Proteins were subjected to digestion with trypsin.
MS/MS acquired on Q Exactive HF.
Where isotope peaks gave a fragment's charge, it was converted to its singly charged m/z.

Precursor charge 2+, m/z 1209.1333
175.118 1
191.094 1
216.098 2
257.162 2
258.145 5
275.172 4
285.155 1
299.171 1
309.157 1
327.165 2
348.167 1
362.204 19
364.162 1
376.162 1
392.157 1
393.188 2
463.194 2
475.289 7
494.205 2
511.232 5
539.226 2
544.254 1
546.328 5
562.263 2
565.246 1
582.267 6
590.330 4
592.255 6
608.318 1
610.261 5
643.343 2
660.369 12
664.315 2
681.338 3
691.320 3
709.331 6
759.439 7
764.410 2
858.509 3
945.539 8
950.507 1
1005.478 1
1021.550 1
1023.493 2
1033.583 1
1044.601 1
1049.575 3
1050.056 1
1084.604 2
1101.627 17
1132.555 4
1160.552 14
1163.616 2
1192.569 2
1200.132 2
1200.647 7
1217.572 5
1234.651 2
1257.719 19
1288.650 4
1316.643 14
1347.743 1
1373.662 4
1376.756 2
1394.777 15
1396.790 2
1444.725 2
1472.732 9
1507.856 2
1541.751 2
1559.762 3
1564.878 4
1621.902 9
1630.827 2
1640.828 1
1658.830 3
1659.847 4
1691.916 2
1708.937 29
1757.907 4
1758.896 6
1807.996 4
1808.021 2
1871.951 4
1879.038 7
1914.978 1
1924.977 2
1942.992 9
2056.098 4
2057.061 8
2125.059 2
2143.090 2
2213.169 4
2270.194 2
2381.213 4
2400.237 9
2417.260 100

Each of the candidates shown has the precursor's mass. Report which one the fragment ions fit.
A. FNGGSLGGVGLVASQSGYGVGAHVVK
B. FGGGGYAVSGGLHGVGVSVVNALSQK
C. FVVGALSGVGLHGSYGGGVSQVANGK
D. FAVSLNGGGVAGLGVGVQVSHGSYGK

FGGGGYAVSGGLHGVGVSVVNALSQK, option B. Compare the matched b and y ions: 6 for A, 37 for B, 2 for C and 2 for D.

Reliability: 0.99
Explained peaks:
| m/z | ion |
|---|---|
| 216.10 | int. SQ |
| 257.16 | y2-H2O+ |
| 258.15 | y2-NH3+ |
| 275.17 | y2+ |
| 285.16 | int. VNA |
| 299.17 | int. NAL |
| 348.17 | a5+ |
| 362.20 | y3+ |
| 376.16 | b5+ |
| 475.29 | y4+ |
| 511.23 | a6+ |
| 539.23 | b6+ |
| 546.33 | y5+ |
| 582.27 | a7+ |
| 592.26 | b7-H2O+ |
| 610.26 | b7+ |
| 643.34 | y6-NH3+ |
| 660.37 | y6+ |
| 681.34 | a8+ |
| 691.32 | b8-H2O+ |
| 709.33 | b8+ |
| 759.44 | y7+ |
| 858.51 | y8+ |
| 945.54 | y9+ |
| 1005.48 | b12-H2O+ |
| 1021.55 | y21++ |
| 1023.49 | b12+ |
| 1044.60 | y10+ |
| 1084.60 | y11-NH3+ |
| 1101.63 | y11+ |
| 1132.56 | a13+ |
| 1160.55 | b13+ |
| 1200.13 | precursor-H2O++ |
| 1217.57 | b14+ |
| 1257.72 | y13+ |
| 1288.65 | a15+ |
| 1316.64 | b15+ |
| 1373.66 | b16+ |
| 1376.76 | y14-H2O+ |
| 1394.78 | y14+ |
| 1472.73 | b17+ |
| 1507.86 | y15+ |
| 1541.75 | b18-H2O+ |
| 1559.76 | b18+ |
| 1564.88 | y16+ |
| 1621.90 | y17+ |
| 1630.83 | a19+ |
| 1640.83 | b19-H2O+ |
| 1658.83 | b19+ |
| 1659.85 | b19+ 13C |
| 1691.92 | y18-NH3+ |
| 1708.94 | y18+ |
| 1757.91 | b20+ |
| 1758.90 | b20+ 13C |
| 1808.00 | y19+ |
| 1871.95 | b21+ |
| 1879.04 | y20+ |
| 1914.98 | a22+ |
| 1924.98 | b22-H2O+ |
| 1942.99 | b22+ |
| 2143.09 | b24+ |
| 2213.17 | y24+ |
| 2270.19 | y25+ |
| 2417.26 | precursor+ |